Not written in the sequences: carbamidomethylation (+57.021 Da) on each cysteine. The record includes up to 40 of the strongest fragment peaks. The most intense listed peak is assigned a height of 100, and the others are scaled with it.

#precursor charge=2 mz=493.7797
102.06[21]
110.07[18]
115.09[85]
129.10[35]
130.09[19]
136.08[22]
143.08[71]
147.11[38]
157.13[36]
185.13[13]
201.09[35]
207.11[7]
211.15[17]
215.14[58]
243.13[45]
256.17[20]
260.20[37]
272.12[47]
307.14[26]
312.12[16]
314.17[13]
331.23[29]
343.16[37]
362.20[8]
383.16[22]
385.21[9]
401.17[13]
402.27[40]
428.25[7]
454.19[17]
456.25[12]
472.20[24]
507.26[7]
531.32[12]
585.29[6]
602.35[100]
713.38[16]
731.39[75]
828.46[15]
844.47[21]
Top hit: AALEAEAALK
Confidence: firm, 99%
Monoisotopic mass: 985.5444 Da; Intensity explained: 83%; Protein: Hyaluronan/mRNA-binding protein domain-containing protein (NCU00225, Q7RZY6); Order not shown by the fragments: none
Ion assignments:
102.06,E immonium
115.09,a2
129.10,y1-H2O
130.09,y1-NH3
143.08,b2
147.11,y1
157.13,internal-AL-CO
185.13,internal-AL
201.09,internal-EA
215.14,internal-LE-CO
243.13,internal-LE
256.17,b3
260.20,y2
272.12,internal-AEA
314.17,internal-ALE
331.23,y3
343.16,internal-AEAA
385.21,b4
401.17,internal-EAEA
402.27,y4
428.25,a5
456.25,b5
531.32,y5
585.29,b6
602.35,y6
713.38,y7-H2O
731.39,y7
844.47,y8

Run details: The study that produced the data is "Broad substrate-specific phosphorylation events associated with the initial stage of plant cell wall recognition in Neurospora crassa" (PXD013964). The sample derives from Neurospora crassa. Conditions of this sample: strain: FGSC 2489; genotype: wild type; medium: Vogel's salts, pre-grown on 2% sucrose; treatment: cellobiose; dose: 0.5%; time: 2 minute. The proteins underwent trypsin digestion. Measurements were performed with Q Exactive as the instrument.